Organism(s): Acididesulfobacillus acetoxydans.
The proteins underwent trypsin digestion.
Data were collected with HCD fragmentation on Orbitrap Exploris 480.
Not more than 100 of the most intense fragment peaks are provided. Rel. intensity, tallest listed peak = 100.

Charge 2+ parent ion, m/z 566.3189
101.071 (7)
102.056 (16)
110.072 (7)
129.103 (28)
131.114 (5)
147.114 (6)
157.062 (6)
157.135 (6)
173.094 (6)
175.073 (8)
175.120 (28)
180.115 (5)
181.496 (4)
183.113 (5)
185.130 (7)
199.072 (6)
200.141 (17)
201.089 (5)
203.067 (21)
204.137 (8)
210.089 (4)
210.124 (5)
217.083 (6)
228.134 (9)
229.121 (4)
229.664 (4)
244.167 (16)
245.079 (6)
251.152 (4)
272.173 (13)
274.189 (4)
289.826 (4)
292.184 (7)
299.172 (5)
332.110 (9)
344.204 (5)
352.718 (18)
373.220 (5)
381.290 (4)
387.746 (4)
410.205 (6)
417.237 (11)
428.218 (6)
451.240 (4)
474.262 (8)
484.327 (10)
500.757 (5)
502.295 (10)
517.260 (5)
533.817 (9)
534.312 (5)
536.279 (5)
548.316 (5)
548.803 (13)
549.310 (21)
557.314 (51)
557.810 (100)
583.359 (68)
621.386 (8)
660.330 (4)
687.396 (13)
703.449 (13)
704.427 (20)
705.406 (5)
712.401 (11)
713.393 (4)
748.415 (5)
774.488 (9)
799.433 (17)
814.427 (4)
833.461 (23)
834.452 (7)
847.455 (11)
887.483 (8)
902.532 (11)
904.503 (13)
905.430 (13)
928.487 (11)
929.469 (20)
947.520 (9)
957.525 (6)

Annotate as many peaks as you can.
175.120 y1+, 704.427 y5+, 352.718 y5++, 833.461 y6+, 417.237 y6++, 904.503 y7+, 502.295 y8++, 228.134 b2+, 299.172 b3+, 428.218 b4+, 957.525 b8+, 687.396 y5-NH3+, 344.204 y5-NH3++, 887.483 y7-NH3+, 210.124 b2-H2O+, 410.205 b4-H2O+, 101.071 a1+, 200.141 a2+, 557.314 parent-H2O++, 557.810 parent-NH3++, 102.056 Imm-E

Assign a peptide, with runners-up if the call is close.
QVAEPYIRR
Reliability: good, 95%
Other candidates: none

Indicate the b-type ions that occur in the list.
b2, b3, b4 and b8.

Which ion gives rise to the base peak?
m/z 557.810, ion parent-NH3++, the whole peptide after loss of ammonia.

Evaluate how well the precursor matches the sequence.
+3.2 ppm, based on a calculated m/z of 566.3171.